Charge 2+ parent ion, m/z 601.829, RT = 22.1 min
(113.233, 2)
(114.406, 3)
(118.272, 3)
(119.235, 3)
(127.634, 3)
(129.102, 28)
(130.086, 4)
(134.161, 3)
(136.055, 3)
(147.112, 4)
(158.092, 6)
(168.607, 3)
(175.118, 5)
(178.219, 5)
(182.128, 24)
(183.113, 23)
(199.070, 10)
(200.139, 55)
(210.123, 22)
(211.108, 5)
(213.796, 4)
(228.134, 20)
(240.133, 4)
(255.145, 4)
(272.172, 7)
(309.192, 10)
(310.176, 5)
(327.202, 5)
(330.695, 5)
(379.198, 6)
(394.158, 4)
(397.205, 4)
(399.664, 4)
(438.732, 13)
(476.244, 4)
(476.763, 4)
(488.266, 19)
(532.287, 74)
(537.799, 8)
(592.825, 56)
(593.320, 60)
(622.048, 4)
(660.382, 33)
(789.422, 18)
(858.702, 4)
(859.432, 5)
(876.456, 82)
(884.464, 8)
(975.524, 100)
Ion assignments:
ion	m/z
y8	975.52
y7	876.46
y4	532.29
p-NH3^2+	593.32
p-H2O^2+	592.83
a2	200.14
y5	660.38
b2-H2O	210.12
b2	228.13
y8^2+	488.27
y6	789.42
y7^2+	438.73
b3-H2O	309.19
y9^2+	537.80
y2	272.17
y1-NH3	158.09
y1	175.12
y7-NH3	859.43
y5^2+	330.70
b3-NH3	310.18
b2-NH3	211.11
b3	327.20
b4-NH3	397.21
y2-NH3	255.15
Proposed peptides: {"QVVSEKPYPR": 0.99}
Formula: C54H87N15O16 | Theoretical neutral mass: 1201.6455 Da | Matched intensity: 79% | Cleavages seen: 8 of 9 | Organism: Flavobacterium johnsoniae

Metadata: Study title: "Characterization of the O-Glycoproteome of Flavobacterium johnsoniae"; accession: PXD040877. organism=Flavobacterium johnsoniae UW101. The peptides come from proteins digested with trypsin. Analysis was carried out on Orbitrap Fusion Lumos.